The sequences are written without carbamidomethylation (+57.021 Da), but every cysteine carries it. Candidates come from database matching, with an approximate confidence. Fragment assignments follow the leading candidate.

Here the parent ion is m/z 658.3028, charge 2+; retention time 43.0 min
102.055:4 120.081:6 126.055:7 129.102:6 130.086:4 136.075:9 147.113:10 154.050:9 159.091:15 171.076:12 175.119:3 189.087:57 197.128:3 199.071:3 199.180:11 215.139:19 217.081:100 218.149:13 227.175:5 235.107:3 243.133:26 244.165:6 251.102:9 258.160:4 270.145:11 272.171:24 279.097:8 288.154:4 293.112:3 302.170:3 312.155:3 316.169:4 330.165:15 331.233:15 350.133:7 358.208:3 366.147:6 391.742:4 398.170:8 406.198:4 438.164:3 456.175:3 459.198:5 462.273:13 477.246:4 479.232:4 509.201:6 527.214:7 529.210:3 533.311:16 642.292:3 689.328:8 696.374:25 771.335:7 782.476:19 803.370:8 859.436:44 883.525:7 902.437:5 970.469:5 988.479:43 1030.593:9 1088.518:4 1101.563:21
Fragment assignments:
* 102.055 = immonium E
* 120.081 = immonium F
* 136.075 = immonium Y
* 175.119 = y1
* 251.102 = a2
* 272.171 = y2
* 279.097 = b2
* 350.133 = b3
Putative peptide: DYAFVEFGDPR
How sure: 50%
Alternative assignments: none found
Neutral mass: 1314.591 Da

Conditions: The sample is from Arabidopsis thaliana. Recorded for this sample: material: anthers; time: flower stage 12-15; genotype: QQS overexpression (35S:QQS-GFP); extract: anti-GFP immunoprecipitation. The peptides result from digestion with trypsin. These are HCD spectra acquired on LTQ.